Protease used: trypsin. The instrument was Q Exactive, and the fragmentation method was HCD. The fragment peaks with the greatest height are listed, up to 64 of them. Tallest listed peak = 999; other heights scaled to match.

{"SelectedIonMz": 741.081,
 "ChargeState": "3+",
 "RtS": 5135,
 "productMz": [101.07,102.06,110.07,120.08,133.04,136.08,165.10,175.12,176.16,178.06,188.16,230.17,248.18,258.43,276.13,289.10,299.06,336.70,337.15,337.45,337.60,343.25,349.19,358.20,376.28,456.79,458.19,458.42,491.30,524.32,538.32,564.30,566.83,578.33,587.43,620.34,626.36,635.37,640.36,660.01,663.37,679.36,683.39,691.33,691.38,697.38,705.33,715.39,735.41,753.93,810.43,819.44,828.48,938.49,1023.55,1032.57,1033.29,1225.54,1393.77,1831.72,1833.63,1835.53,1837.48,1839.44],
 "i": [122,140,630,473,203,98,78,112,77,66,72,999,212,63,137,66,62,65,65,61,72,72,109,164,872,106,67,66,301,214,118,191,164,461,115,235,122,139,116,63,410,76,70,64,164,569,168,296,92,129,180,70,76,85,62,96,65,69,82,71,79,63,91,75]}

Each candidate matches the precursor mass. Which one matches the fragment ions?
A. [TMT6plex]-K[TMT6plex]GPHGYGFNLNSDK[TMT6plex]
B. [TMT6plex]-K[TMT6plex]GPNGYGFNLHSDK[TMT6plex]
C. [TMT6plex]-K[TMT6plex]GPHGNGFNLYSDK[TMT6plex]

[TMT6plex]-K[TMT6plex]GPNGYGFNLHSDK[TMT6plex], listed as B. Number of matched b and y ions: 4 for A, 14 for B and 4 for C.

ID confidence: secure, 99%
Assigned peaks:
* 376.28 = y1 +K[TMT6plex]
* 491.30 = y2 +D
* 578.33 = y3 +S
* 715.39 = y4 +H
* 358.20 = y4 2+
* 828.48 = y5 +L
* 587.43 = b1 +[TMT6plex]-K[TMT6plex]
* 456.79 = b5 2+
* 538.32 = b6 2+ +Y
* 566.83 = b7 2+ +G
* 640.36 = b8 2+ +F
* 1393.77 = b9 +N
* 697.38 = b9 2+
* 753.93 = b10 2+ +L
* 349.19 = y4-H2O 2+
* 735.41 = precursor-NH3 3+
* 110.07 = immonium H
* 120.08 = immonium F
* 136.08 = immonium Y
* 230.17 = cleaved tag